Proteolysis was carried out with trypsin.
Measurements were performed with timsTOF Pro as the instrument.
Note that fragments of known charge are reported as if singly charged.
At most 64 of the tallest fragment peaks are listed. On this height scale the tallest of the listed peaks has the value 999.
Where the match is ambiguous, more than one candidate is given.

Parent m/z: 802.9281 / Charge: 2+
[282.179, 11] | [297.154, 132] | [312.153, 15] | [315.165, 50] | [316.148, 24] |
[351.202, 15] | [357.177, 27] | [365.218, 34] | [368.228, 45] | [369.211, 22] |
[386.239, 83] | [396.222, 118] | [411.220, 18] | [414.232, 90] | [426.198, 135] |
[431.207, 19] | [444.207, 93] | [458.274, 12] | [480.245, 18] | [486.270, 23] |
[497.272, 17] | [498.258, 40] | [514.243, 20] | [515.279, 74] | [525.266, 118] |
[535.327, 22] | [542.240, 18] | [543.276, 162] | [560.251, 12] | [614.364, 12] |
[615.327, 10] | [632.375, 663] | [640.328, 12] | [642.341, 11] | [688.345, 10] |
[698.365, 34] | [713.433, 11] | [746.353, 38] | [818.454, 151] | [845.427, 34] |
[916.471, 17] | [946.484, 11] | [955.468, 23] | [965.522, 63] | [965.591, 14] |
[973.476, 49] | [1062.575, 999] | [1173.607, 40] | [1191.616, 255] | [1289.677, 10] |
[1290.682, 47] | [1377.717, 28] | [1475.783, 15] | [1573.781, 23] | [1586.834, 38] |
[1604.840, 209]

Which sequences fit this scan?
AGVSVEPFWPGLFAK (prob. 0.99)

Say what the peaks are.
1062.575 → y9
632.375 → y6
1191.616 → y10
1604.840 → parent
543.276 → b6
818.454 → y7
297.154 → b4-18
396.222 → b5-18
525.266 → b6-18
414.232 → b5
386.239 → a5
515.279 → a6
965.522 → y8
315.165 → b4
973.476 → b9
1290.682 → y11
1173.607 → y10-18
698.365 → int PFWPGL
365.218 → y3
1377.717 → y12
316.148 → int SVE
955.468 → b9-18
486.270 → int PGLFA
535.327 → y5
431.207 → int PFW
560.251 → int EPFW
640.328 → b7

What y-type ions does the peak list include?
y3, y5, y6, y7, y8, y9, y10, y11 and y12.

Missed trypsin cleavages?
Zero.

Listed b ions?
b4, b5, b6, b7 and b9.

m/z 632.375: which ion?
At m/z 632.375 the ion is y6, which denotes the last 6 residues (PGLFAK), charge 1+.